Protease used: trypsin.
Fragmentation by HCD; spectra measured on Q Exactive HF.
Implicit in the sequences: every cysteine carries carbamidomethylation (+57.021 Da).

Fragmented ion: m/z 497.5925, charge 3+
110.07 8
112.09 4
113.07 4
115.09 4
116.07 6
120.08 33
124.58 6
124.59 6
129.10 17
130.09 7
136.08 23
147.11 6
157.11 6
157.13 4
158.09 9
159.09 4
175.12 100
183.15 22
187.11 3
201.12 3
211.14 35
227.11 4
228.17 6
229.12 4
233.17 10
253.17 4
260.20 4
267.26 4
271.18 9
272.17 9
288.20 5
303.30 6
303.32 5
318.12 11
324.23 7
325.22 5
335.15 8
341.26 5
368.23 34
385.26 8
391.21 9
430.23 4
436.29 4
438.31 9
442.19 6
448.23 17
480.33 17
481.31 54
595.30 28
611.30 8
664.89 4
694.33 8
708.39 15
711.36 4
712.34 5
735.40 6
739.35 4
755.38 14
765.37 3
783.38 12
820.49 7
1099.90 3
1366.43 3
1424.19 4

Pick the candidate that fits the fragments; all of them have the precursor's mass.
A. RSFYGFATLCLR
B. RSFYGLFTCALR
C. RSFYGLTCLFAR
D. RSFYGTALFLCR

The answer is RSFYGTALFLCR, option D. Matched b and y ion counts: 5 for A, 4 for B, 3 for C and 9 for D.

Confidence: 99%
Fragment matches:
mz,ion
175.12,y1
335.15,y2
448.23,y3
595.30,y4
708.39,y5
391.21,b3
611.30,b5
712.34,b6
783.38,b7
157.11,y1-H2O
158.09,y1-NH3
318.12,y2-NH3
227.11,b2-NH3
694.33,b6-H2O
765.37,b7-H2O
755.38,a7
112.09,immonium R-NH3
120.08,immonium F
136.08,immonium Y